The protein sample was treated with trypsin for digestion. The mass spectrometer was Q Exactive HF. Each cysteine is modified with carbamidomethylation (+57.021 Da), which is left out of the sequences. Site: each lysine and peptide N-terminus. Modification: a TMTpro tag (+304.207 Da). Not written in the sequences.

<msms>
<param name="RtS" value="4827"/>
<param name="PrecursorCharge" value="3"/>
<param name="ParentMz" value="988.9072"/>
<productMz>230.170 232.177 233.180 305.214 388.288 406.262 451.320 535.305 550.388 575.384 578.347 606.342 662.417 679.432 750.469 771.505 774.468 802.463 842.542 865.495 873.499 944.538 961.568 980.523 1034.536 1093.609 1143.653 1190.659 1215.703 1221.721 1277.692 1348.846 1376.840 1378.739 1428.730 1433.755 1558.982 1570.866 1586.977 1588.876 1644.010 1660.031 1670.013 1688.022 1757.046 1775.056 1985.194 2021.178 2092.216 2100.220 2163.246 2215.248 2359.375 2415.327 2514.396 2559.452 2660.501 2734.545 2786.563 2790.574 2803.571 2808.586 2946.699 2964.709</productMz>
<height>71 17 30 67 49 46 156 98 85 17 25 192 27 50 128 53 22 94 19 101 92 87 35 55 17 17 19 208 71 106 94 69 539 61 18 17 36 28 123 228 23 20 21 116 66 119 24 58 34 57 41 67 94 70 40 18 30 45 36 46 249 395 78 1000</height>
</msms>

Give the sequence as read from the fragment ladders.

Precursor: m/z 988.9072; charge: 3+; neutral mass: 2963.700 Da.

From a start of water plus a proton (19.018), the y ions read from the C-terminal end:
y1 451.320: +432.302 = K(+304.21)
y2 550.388: +99.068 = V
y3 679.432: +129.044 = E
y4 750.469: +71.037 = A
y5 865.495: +115.026 = D
y6 980.523: +115.028 = D
y7 1093.609: +113.086 = L/I
y8 1190.659: +97.050 = P
y9 1277.692: +87.033 = S
y10 1378.739: +101.047 = T
y12 1588.876: +210.137 = a gap that fits L/I + P (order open)
y13 2021.178: +432.302 = K(+304.21)
y14 2092.216: +71.038 = A
y15 2163.246: +71.030 = A
y17 2359.375: +196.129 = a gap that fits P + V (order open)
y19 2559.452: +200.077 = a gap that fits A + E (order open)
How far from the last y ion to MH+? 405.26 = T with the terminal +304.21

Reading the b ions from the N-terminus, with a proton (1.007) as the start:
b1 406.262: +405.255 = T with the terminal +304.21
b2 535.305: +129.043 = E
b3 606.342: +71.037 = A
b5 802.463: +196.121 = a gap that fits P + V (order open)
b6 873.499: +71.036 = A
b7 944.538: +71.039 = A
b8 1376.840: +432.302 = K(+304.21)
b10 1586.977: +210.137 = a gap that fits L/I + P (order open)
b11 1688.022: +101.045 = T
b12 1775.056: +87.034 = S
b14 1985.194: +210.138 = a gap that fits L/I + P (order open)
b15 2100.220: +115.026 = D
b16 2215.248: +115.028 = D
b18 2415.327: +200.079 = a gap that fits A + E (order open)
b19 2514.396: +99.069 = V
From the last b ion to the whole peptide (MH+ - H2O): 432.30 = K(+304.21)

From these steps alone: TEA{196.121}AAK{210.137}TSPLDDAEVK. L is written for L/I.

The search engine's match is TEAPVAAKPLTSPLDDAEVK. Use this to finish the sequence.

- PV: calculated 196.121, observed 196.121
- PL: calculated 210.137, observed 210.137
Whole peptide: calculated 2963.700 Da, measured 2963.700.

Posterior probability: 99%
Peak identities: 305.21 [intact tag] | 406.26 [b1] | 451.32 [y1] | 535.31 [b2] | 550.39 [y2] | 575.38 [AAK internal] | 578.35 [a3] | 606.34 [b3] | 679.43 [y3] | 750.47 [y4] | 771.51 [PVAAK internal] | 774.47 [a5] | 802.46 [b5] | 865.50 [y5] | 873.50 [b6] | 944.54 [b7] | 980.52 [y6] | 1093.61 [y7] | 1143.65 [b17^2] | 1190.66 [y8] | 1215.70 [y18^2] | 1277.69 [y9] | 1348.85 [a8] | 1376.84 [b8] | 1378.74 [y10] | 1558.98 [a10] | 1570.87 [y12-H2O] | 1586.98 [b10] | 1588.88 [y12] | 1660.03 [a11] | 1670.01 [b11-H2O] | 1688.02 [b11] | 1757.05 [b12-H2O] | 1775.06 [b12] | 1985.19 [b14] | 2021.18 [y13] | 2092.22 [y14] | 2100.22 [b15] | 2163.25 [y15] | 2215.25 [b16] | 2359.38 [y17] | 2415.33 [b18] | 2514.40 [b19] | 2559.45 [y19] | 2964.71 [prec]